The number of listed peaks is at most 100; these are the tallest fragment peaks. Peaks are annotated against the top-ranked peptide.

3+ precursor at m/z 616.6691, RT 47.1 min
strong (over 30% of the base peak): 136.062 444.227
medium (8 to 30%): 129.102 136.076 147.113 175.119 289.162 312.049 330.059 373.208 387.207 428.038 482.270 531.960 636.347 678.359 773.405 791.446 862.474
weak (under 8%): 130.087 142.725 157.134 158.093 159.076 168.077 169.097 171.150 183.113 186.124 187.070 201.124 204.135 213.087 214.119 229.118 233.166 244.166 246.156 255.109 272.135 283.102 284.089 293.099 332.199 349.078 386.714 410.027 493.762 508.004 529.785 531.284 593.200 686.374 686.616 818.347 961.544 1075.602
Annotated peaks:
y1+ +R: 175.12
y2+ +N: 289.16
y4+ +IE: 531.28
y5+ +F: 678.36
y6+ +L: 791.45
y7+ +A: 862.47
y8+ +V: 961.54
y9+ +N: 1075.60
b2+ +DR: 272.14
b4+ +PL: 482.27
b6+ +PG: 636.35
b7+ +H: 773.41
b7++: 387.21
b8++ +N: 444.23
b9++ +V: 493.76
y1-NH3+: 158.09
y9-NH3++: 529.79
b2-NH3+: 255.11
int(NV-CO): 186.12
int(NV): 214.12
int(ALF): 332.20
Best candidate: DRPLPGHNVALFIENR (confident)
PTMs: none | Precursor mass error: +2.8 ppm | Cleavages seen: 11 of 15 | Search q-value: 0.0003 | Precursor neutral mass: 1846.985 Da | Order taken from the database: D1-R2, P3-L4, P5-G6, I13-E14

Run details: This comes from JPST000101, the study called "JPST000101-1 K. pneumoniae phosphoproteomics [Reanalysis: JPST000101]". Sample from Klebsiella pneumoniae. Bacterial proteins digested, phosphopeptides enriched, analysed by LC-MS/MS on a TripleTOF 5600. Experimental condition: extract: phosphopeptide enrichment. Proteins were cut into peptides with trypsin. Acquired on TripleTOF 5600.